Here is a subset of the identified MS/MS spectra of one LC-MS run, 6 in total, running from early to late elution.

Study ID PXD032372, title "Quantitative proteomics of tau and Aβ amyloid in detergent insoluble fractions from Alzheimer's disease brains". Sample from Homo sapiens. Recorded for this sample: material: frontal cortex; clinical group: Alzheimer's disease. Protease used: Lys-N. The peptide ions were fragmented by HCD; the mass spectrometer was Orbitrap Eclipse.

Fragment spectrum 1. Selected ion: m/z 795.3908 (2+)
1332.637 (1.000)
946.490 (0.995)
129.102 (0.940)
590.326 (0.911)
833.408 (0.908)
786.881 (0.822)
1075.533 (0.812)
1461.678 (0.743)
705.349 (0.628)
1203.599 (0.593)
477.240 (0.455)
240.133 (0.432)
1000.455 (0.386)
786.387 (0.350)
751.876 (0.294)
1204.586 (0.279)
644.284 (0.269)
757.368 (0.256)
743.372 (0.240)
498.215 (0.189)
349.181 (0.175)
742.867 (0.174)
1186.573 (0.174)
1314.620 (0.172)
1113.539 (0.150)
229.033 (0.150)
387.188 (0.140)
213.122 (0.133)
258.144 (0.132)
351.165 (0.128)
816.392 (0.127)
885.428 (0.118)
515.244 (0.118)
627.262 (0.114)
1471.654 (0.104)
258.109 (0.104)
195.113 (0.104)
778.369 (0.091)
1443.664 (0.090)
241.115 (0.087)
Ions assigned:
y11 1332.637
y8 946.490
y5 590.326
y7 833.408
p-NH3^2 786.881
y9 1075.533
y12 1461.678
y6 705.349
y10 1203.599
y4 477.240
b2-H2O 240.133
b8 1000.455
p-H2O^2 786.387
b5 644.284
b6 757.368
b12^2 M+1 743.372
b4-NH3 498.215
y3 349.181
b12^2 742.867
y10-NH3 1186.573
y11-H2O 1314.620
b9 1113.539
b3 387.188
b2 258.144
b7 885.428
b4 515.244
b5-NH3 627.262
int(EQ) 258.109
y12-H2O 1443.664
b2-NH3 241.115
Putative peptide: KEEQELQDIQSRS, secure

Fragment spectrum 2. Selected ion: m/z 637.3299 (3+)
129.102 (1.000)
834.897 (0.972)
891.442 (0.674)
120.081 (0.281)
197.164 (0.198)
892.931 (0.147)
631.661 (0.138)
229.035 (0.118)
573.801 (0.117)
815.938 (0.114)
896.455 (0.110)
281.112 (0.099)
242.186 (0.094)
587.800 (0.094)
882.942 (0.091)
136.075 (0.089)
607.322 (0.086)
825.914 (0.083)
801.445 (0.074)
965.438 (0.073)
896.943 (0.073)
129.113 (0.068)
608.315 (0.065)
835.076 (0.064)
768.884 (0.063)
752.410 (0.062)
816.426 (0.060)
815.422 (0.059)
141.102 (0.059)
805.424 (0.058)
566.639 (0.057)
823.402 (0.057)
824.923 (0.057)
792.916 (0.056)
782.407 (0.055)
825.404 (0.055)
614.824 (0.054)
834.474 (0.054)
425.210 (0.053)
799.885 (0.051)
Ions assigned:
y14^2 834.897
y15^2 891.442
imm. F 120.081
p-NH3^3 631.661
y2 281.112
b2 242.186
y15-NH3^2 882.942
imm. Y 136.075
y5 607.322
y8 965.438
imm. R 129.113
Putative peptide: KIAARIYEENDRAVFD, probable

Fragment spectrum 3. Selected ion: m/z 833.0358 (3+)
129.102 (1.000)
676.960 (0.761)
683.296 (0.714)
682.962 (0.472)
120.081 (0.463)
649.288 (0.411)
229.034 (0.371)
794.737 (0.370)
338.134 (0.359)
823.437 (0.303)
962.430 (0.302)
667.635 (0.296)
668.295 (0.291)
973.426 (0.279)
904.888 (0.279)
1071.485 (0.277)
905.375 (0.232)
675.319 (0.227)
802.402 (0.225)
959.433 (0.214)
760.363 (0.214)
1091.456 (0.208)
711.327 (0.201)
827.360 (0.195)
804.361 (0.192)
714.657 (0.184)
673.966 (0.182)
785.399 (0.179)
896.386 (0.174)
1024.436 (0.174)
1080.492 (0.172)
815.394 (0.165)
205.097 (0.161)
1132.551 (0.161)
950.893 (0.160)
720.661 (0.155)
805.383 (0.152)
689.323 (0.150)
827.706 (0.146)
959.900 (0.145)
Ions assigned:
imm. F 120.081
y3 338.134
b9 962.430
b17^2 973.426
b16^2 904.888
b19-H2O^2 1071.485
b6 675.319
y7 802.402
b10 1091.456
p-NH3^3 827.360
b7 804.361
b16-NH3^2 896.386
b19^2 1080.492
y10 1132.551
y6 689.323
Putative peptide: KTC[Carbamidomethyl]VADESAENC[Carbamidomethyl]DKSLHTLFGD, probable

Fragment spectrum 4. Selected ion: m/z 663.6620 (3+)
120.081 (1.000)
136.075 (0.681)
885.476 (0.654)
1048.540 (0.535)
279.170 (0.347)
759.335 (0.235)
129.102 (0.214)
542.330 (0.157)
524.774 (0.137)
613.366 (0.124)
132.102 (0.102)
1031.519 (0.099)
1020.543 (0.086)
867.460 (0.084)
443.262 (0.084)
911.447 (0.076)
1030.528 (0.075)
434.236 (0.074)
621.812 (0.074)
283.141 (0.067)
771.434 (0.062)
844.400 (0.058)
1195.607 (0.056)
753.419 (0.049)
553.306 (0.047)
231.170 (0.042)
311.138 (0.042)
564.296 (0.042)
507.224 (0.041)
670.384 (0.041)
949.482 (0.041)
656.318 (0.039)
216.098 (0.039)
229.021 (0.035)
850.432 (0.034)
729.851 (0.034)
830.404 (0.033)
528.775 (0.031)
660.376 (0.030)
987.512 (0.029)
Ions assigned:
imm. Y 136.075
b14^2 759.335
y1 132.102
b12^2 621.812
b16^2 844.400
y2 231.170
b11^2 564.296
y14-H2O^2 729.851
b10^2 528.775
Putative peptide: KSTVPHAYATADC[Carbamidomethyl]DLGAVL, probable
Apparently also in the isolation window: KSQVVAGTNYFI, charge 2, m/z 663.86; its peaks: y2 279.170, b4 443.262, b5 542.330, b6 613.366, b7 670.384, b8 771.434, b9 885.476, b10 1048.540, b11 1195.607

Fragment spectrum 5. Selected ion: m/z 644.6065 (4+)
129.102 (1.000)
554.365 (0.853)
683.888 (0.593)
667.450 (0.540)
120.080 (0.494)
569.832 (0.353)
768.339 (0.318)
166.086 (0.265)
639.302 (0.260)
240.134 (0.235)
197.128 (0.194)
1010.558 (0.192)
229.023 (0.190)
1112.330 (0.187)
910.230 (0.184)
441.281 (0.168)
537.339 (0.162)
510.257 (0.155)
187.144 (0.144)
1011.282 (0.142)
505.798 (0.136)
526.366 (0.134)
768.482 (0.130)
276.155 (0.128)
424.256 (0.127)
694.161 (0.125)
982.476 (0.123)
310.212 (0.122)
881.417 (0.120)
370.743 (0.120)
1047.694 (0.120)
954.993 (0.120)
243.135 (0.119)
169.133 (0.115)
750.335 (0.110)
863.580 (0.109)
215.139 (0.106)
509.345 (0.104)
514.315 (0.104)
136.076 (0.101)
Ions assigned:
b5 554.365
b6 667.450
imm. F 120.080
y6 768.339
y1 166.086
y5 639.302
int(PV) 197.128
b4 441.281
b5-NH3 537.339
y4 510.257
int(TL-CO) 187.144
b4-NH3 424.256
y8 982.476
b3-NH3 310.212
y7 881.417
b10 1047.694
y17^2 954.993
int(LE) 243.135
int(PV-CO) 169.133
y6-H2O 750.335
b8 863.580
int(TL) 215.139
int(PVIAK) 509.345
Putative peptide: KVVNIIPVIAKADTMTLEEKSEF, secure

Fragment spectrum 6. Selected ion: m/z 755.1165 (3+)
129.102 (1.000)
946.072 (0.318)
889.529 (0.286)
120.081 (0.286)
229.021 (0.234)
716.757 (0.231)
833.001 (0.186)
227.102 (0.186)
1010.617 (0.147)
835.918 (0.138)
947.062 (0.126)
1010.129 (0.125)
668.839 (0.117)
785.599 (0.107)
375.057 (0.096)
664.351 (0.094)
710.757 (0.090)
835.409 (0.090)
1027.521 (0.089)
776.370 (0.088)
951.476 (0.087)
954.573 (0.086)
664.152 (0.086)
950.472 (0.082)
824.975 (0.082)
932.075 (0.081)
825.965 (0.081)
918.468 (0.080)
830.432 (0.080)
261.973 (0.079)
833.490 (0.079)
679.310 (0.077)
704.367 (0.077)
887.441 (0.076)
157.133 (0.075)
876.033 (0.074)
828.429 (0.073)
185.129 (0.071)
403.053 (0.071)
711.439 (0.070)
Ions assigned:
b16^2 946.072
b15^2 889.529
b14^2 833.001
y2-H2O 227.102
y16^2 947.062
b17^2 1010.129
y14-NH3^2 824.975
y14^2 833.490
Putative peptide: KLEQVEKELLRVAQILKEP, probable